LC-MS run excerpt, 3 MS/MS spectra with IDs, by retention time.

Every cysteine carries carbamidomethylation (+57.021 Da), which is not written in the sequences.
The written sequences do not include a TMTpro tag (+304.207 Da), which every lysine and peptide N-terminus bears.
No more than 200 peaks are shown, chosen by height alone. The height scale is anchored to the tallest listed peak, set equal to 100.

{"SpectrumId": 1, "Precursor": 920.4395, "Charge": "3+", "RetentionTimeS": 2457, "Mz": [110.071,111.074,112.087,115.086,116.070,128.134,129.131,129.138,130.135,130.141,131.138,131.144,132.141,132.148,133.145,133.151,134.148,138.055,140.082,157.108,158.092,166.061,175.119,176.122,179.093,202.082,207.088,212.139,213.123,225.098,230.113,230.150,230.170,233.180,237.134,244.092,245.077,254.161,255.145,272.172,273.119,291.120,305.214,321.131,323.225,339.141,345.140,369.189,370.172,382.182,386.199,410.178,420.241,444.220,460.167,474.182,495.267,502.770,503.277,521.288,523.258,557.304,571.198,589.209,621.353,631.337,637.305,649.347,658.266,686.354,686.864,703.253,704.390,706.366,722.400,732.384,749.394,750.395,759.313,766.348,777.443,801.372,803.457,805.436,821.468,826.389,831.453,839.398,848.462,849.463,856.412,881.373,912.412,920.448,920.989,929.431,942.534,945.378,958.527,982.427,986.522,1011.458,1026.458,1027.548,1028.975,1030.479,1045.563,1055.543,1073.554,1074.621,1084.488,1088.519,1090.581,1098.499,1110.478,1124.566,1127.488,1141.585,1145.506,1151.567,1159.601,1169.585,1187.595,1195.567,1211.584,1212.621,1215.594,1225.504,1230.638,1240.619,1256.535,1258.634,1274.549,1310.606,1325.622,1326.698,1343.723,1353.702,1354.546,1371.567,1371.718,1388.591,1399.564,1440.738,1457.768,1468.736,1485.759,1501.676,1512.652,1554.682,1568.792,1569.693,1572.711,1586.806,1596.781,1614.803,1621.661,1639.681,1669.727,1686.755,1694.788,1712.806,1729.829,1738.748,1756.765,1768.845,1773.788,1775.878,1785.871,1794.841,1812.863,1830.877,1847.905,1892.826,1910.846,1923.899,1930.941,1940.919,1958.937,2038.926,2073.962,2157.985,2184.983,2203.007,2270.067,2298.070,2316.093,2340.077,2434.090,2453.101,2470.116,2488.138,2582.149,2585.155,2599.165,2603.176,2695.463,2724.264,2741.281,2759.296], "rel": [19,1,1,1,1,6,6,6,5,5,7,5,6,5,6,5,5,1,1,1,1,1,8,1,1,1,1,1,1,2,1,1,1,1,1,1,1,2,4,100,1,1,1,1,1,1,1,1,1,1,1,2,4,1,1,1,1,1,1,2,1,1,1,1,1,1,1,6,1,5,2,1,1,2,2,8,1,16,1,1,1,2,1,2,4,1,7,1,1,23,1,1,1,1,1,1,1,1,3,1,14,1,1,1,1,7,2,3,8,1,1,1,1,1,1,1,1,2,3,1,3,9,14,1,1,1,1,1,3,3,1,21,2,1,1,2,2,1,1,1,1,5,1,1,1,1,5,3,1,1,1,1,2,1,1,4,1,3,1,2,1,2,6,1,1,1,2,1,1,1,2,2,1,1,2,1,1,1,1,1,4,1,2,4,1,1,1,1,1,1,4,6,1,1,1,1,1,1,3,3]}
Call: DTQTVHSNALNEDTQDELGDPR
Assignment confidence: almost certain, 99%
Matched intensity: 88% | Bond coverage: 20 of 21
Peak annotations:
110.071,imm. H
111.074,imm. H iso1
112.087,imm. R-17
128.134,reporter ion
129.131,reporter ion
129.138,reporter ion
130.135,reporter ion
130.141,reporter ion
131.138,reporter ion
131.144,reporter ion
132.141,reporter ion
132.148,reporter ion
133.145,reporter ion
133.151,reporter ion
134.148,reporter ion
157.108,y1-18
158.092,y1-17
175.119,y1
176.122,y1 iso1
202.082,internal-SN
207.088,internal-HS-18
225.098,internal-HS
230.113,internal-TQ
237.134,internal-VH
244.092,internal-NE
245.077,internal-ED
254.161,y2-18
255.145,y2-17
272.172,y2
273.119,internal-SNA
305.214,cleaved tag
321.131,internal-HSN-18
339.141,internal-HSN
345.140,internal-DTQ
369.189,y3-18
370.172,y3-17
410.178,internal-HSNA
420.241,b1
444.220,y4
460.167,internal-NEDT
474.182,internal-EDTQ
503.277,b2-18
521.288,b2
557.304,y5
621.353,a3
631.337,b3-18
649.347,b3
722.400,a4
732.384,b4-18
750.395,b4
801.372,y7
821.468,a5
831.453,b5-18
849.463,b5
856.412,b13-18^2
912.412,y8-17
929.431,y8
958.527,a6
986.522,b6
1028.975,b16-17^2
1030.479,y9
1045.563,a7
1055.543,b7-18
1073.554,b7
1127.488,y10-18
1145.506,y10
1159.601,a8
1169.585,b8-18
1187.595,b8
1230.638,a9
1240.619,b9-18
1256.535,y11-18
1258.634,b9
1274.549,y11
1343.723,a10
1353.702,b10-18
1371.567,y12-17
1371.718,b10
1388.591,y12
1457.768,a11
1468.736,b11-17
1485.759,b11
1501.676,y13
1572.711,y14
1586.806,a12
1596.781,b12-18
1614.803,b12
1669.727,y15-17
1686.755,y15
1712.806,b13-17
1729.829,b13
1756.765,y16-17
1773.788,y16
1812.863,b14-18
1830.877,b14
1892.826,y17-18
1910.846,y17
1930.941,a15
1940.919,b15-18
1958.937,b15
2073.962,b16
2184.983,b17-18
2203.007,b17
2298.070,b18-18
2316.093,b18
2340.077,y21
2470.116,b20-18
2488.138,b20
2759.296,precursor

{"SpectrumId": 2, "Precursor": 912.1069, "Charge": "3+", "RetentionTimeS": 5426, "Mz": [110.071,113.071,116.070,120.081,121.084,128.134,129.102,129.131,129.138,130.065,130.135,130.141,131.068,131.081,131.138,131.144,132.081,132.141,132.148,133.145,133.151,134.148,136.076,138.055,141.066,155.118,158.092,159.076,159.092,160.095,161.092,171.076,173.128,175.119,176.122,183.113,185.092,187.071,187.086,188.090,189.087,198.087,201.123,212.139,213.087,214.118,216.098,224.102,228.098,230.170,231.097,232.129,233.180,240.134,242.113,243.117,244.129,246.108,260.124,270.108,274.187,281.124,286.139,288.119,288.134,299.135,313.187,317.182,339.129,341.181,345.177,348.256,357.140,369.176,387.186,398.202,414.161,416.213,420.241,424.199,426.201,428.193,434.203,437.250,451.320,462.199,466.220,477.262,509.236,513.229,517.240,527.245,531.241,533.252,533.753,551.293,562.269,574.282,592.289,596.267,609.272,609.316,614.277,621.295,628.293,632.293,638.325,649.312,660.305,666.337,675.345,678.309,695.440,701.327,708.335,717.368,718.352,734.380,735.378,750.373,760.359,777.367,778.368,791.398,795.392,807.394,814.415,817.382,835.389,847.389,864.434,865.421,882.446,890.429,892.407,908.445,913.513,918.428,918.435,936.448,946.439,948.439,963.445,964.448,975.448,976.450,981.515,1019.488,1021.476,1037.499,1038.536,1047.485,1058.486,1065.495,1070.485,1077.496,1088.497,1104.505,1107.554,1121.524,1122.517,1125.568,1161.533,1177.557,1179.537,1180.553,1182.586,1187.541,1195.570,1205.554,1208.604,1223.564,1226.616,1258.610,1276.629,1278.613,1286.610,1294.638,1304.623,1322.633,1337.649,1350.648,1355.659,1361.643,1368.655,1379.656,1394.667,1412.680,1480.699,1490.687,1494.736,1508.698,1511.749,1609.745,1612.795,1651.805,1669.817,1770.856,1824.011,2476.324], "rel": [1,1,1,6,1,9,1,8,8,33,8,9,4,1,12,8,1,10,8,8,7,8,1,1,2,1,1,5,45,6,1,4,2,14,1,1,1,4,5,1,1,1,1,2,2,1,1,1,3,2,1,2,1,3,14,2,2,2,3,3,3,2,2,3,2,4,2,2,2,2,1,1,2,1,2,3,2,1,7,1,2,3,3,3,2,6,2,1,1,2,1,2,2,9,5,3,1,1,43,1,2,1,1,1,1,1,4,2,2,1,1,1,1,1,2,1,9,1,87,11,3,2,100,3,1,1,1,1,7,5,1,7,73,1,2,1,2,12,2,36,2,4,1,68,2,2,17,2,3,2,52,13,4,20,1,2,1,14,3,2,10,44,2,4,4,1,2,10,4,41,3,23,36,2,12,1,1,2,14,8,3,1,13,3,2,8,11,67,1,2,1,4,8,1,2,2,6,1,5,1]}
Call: DGDWWTGTVGETSGVFPSNYVR
Assignment confidence: almost certain, 99%
Matched intensity: 82% | Bond coverage: 21 of 21
Peak annotations:
120.081,imm. F
121.084,imm. F iso1
128.134,reporter ion
129.131,reporter ion
129.138,reporter ion
130.135,reporter ion
130.141,reporter ion
131.081,internal-TG-28
131.138,reporter ion
131.144,reporter ion
132.141,reporter ion
132.148,reporter ion
133.145,reporter ion
133.151,reporter ion
134.148,reporter ion
136.076,imm. Y
141.066,internal-TG-18
158.092,y1-17
159.076,internal-TG
159.092,imm. W
160.095,imm. W iso1
161.092,internal-TS-28
171.076,internal-TS-18
173.128,internal-TV-28
175.119,y1
176.122,y1 iso1
183.113,internal-TV-18
185.092,internal-PS
187.071,internal-GE
189.087,internal-TS
201.123,internal-TV
213.087,internal-ET-18
228.098,internal-TSG-18
231.097,internal-ET
242.113,internal-TGT-18
243.117,internal-TGT-18 iso1
244.129,internal-SGV
246.108,internal-TSG
260.124,internal-TGT
270.108,internal-GET-18
274.187,y2
281.124,internal-PSN-18
286.139,internal-VGE
288.119,internal-GET
288.134,internal-WT
299.135,internal-PSN
345.177,internal-TSGV
387.186,internal-TVGE
420.241,b1
437.250,y3
462.199,internal-PSNY
477.262,b2
551.293,y4
574.282,b3-18
592.289,b3
621.295,y5-17
638.325,y5
717.368,y6-18
718.352,y6-17
735.378,y6
750.373,a4
760.359,b4-18
778.368,b4
864.434,y7-18
865.421,y7-17
882.446,y7
936.448,a5
946.439,b5-18
964.448,b5
981.515,y8
1037.499,a6
1038.536,y9
1047.485,b6-18
1065.495,b6
1104.505,b7-18
1107.554,y10-18
1122.517,b7
1125.568,y10
1195.570,a8
1205.554,b8-18
1208.604,y11-18
1223.564,b8
1226.616,y11
1294.638,a9
1304.623,b9-18
1322.633,b9
1337.649,y12-18
1355.659,y12
1361.643,b10-18
1379.656,b10
1394.667,y13-18
1412.680,y13
1480.699,a11
1490.687,b11-18
1508.698,b11
1511.749,y14
1609.745,b12
1612.795,y15
1651.805,y16-18
1669.817,y16
1770.856,y17

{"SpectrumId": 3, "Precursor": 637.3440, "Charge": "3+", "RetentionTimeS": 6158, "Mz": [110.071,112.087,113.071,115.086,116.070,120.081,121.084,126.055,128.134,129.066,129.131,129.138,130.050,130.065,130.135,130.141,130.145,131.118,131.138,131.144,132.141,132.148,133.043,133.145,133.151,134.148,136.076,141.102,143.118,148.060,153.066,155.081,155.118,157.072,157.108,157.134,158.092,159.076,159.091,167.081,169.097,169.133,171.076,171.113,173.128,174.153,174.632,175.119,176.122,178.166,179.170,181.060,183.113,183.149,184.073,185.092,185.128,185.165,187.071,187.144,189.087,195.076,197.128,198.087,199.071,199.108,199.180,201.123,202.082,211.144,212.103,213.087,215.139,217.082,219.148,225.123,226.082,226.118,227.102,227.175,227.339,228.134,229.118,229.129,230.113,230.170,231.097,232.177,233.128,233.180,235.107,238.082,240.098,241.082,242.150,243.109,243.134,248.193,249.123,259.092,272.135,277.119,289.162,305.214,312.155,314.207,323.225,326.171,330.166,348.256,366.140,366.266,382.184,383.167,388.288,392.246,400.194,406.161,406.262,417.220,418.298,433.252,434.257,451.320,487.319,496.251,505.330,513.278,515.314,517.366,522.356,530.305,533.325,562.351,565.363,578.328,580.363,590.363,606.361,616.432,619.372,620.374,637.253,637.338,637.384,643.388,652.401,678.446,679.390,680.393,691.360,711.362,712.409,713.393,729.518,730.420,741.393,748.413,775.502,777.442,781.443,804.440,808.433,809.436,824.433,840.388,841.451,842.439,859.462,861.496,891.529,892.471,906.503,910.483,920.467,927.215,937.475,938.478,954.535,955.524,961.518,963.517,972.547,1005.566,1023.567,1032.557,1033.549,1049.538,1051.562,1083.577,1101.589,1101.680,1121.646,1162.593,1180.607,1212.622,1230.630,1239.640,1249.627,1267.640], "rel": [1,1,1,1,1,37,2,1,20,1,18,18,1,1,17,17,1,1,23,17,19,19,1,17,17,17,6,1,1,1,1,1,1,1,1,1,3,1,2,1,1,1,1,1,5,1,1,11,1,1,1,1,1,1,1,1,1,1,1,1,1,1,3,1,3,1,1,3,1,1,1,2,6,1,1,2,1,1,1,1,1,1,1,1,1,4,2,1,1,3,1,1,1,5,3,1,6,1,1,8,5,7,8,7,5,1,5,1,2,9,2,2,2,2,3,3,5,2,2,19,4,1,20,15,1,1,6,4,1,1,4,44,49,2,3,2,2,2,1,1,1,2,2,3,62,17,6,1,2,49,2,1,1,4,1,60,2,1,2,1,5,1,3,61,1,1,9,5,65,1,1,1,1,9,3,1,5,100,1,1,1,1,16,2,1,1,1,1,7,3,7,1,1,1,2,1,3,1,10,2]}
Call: EVFEEIESILQNR
Assignment confidence: almost certain, 99%
Matched intensity: 81% | Bond coverage: 12 of 12
Peak annotations:
112.087,imm. R-17
120.081,imm. F
121.084,imm. F iso1
128.134,reporter ion
129.131,reporter ion
129.138,reporter ion
130.135,reporter ion
130.141,reporter ion
130.145,reporter ion
131.138,reporter ion
131.144,reporter ion
132.141,reporter ion
132.148,reporter ion
133.145,reporter ion
133.151,reporter ion
134.148,reporter ion
157.108,y1-18
158.092,y1-17
173.128,internal-SI-28
175.119,y1
176.122,y1 iso1
183.113,internal-SI-18
189.087,internal-ES-28
199.071,internal-ES-18
199.180,internal-IL-28
201.123,internal-SI
215.139,internal-EI-28
217.082,internal-ES
225.123,internal-EI-18
227.175,internal-IL
231.097,internal-EE-28
241.082,internal-EE-18
242.150,internal-LQ
243.109,internal-QN
243.134,internal-EI
249.123,internal-FE-28
259.092,internal-EE
272.135,y2-17
277.119,internal-FE
289.162,y2
305.214,cleaved tag
312.155,internal-IES-18
314.207,internal-SIL
330.166,internal-IES
400.194,y3-17
406.161,internal-FEE
406.262,a1
417.220,y3
434.257,b1
505.330,a2
513.278,y4-17
515.314,b2-18
530.305,y4
533.325,b2
643.388,y5
652.401,a3
680.393,b3
712.409,y6-18
713.393,y6-17
730.420,y6
781.443,a4
809.436,b4
841.451,y7-18
842.439,y7-17
859.462,y7
910.483,a5
920.467,b5-18
938.478,b5
954.535,y8-18
955.524,y8-17
972.547,y8
1023.567,a6
1033.549,b6-18
1051.562,b6
1083.577,y9-18
1101.589,y9
1162.593,b7-18
1180.607,b7
1212.622,y10-18
1230.630,y10
1239.640,a8
1249.627,b8-18
1267.640,b8

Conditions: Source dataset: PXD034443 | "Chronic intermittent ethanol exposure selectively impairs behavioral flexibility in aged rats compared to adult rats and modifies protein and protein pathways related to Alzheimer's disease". Material from Rattus norvegicus was analysed. The sample: material: hippocampus; time: aged (70 weeks old at start); tmt mix: ethanol gavage and water gavage rats; fraction: 24. Digested with trypsin. The instrument used was Q Exactive HF.